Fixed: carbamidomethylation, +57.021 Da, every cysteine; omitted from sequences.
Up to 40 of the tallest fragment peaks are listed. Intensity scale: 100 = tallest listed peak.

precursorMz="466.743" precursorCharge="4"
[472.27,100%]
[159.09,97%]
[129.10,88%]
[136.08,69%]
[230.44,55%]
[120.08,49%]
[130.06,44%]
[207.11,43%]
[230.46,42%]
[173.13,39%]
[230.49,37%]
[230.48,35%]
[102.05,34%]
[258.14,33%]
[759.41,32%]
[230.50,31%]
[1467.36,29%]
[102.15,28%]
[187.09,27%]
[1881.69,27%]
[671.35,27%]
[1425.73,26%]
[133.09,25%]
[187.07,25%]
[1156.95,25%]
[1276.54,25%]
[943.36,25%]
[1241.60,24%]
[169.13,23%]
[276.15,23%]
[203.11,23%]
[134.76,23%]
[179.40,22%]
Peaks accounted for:
276.15,y(2) +EK
472.27,y(4) +PV
129.10,b(2)(2+) +KK
258.14,y(2)-H2O
102.05,E immonium
136.08,Y immonium
159.09,W immonium
Assignment: KKEADSVYGEWVPVEK
ID confidence: 60%
Measured neutral mass: 1862.943 Da

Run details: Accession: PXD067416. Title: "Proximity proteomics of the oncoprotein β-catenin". Sample species: Homo sapiens. The study maps proteins near β-catenin (CTNNB1) in 293T cells by proximity biotinylation. BioID-tagged β-catenin was compared with a BioID-only control after 18 h of biotin labelling. N- and C-terminal TurboID fusions were compared with a TurboID-only control after 0.5 h and 3 h of labelling. Sample details: strain: HEK293T; material: cells, streptavidin pull-down of biotinylated proteins; treatment: biotin; dose: 500 µM biotin; time: 0.5 h biotin labelling; medium: DMEM with 10% fetal bovine serum. Peptides were produced with trypsin as the protease. Acquisition details: instrument LTQ Orbitrap Velos, fragmentation HCD.